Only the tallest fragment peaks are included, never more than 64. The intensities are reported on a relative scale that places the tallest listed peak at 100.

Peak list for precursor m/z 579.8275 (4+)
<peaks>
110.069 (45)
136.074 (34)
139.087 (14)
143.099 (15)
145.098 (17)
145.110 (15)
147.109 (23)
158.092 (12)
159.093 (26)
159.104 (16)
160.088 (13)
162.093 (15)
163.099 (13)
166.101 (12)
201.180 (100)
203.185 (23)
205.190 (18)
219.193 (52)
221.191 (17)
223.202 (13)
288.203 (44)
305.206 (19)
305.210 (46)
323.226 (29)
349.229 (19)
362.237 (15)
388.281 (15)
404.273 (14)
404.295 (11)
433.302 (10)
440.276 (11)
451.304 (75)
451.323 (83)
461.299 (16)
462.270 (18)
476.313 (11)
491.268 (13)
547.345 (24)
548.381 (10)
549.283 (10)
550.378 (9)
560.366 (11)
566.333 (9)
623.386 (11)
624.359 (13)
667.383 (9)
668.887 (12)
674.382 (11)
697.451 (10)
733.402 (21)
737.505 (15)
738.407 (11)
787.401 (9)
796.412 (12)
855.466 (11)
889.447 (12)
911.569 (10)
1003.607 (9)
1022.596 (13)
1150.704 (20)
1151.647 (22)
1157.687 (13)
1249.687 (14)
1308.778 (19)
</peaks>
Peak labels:
- y(1), 451.323
- b(1), 404.273
- b(3), 560.366
- b(6)^2, 462.270
- b(7), 1022.596
- b(8), 1151.647
- b(10)-H2O^2, 667.383
- imm. H, 110.069
Peptide: [iTRAQ8plex]-VVGPHEVEVTQLDGTK[iTRAQ8plex] (90%)
Chemical formula: C88[13C]14H170N26[15N]2O32 | Calculated mass: 2315.2946 Da | Mass error: -5.9 ppm | Intensity explained: 17% | Cleavages seen: 6 of 15 | Observed mass: 2315.281 Da

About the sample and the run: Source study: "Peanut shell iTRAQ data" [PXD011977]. Sample organism: Arachis hypogaea. The sample: run type: fraction series; material: shell; extract: high-pH reversed-phase peptide fraction; itraq channels: mixed treatment conditions. The digest was prepared with trypsin. The experiment used TripleTOF 5600 as its mass spectrometer.